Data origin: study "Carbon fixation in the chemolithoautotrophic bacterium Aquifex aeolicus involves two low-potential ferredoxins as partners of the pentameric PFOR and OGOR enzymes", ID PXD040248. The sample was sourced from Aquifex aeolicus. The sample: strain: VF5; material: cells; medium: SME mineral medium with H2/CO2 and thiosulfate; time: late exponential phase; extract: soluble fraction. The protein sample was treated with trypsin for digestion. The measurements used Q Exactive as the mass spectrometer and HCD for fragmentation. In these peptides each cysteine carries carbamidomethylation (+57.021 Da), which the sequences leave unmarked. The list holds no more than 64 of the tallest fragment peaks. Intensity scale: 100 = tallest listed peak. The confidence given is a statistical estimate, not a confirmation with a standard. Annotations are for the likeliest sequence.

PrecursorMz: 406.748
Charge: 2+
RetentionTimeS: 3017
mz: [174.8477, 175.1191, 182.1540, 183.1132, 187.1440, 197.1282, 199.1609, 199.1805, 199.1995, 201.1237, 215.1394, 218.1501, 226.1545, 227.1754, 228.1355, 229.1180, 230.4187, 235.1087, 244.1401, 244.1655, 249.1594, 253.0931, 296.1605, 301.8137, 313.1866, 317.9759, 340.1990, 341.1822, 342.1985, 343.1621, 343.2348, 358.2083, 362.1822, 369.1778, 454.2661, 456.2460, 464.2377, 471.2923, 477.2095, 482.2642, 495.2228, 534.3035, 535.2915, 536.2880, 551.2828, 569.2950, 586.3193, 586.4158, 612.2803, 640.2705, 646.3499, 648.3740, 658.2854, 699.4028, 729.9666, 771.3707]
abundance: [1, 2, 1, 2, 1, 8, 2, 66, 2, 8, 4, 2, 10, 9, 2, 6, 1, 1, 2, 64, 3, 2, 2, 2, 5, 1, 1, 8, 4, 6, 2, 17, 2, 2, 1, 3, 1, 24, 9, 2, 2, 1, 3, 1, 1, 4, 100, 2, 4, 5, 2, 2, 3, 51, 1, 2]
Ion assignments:
  244.17 y2 +PK
  358.21 y3 +N
  471.29 y4 +I
  586.32 y5 +D
  699.40 y6 +I
  227.18 b2 +II
  342.20 b3 +D
  226.15 y2-H2O
  340.20 y3-H2O
  341.18 y3-NH3
  454.27 y4-NH3
  569.30 y5-NH3
  648.37 b6-H2O
  199.18 a2
  201.12 int. ID-CO
  228.14 int. IN
  229.12 int. ID
  343.16 int. DIN
  456.25 int. IDIN
What it could be:
1) IIDINPK (0.95)
Mods: none
Bond coverage: 5 of 6
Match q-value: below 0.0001
Protein match: Small ribosomal subunit protein bS1 (rpsA, O67462)
Protein's organism: Aquifex aeolicus
Measured neutral mass: 811.481 Da
Order not shown by the fragments: P6-K7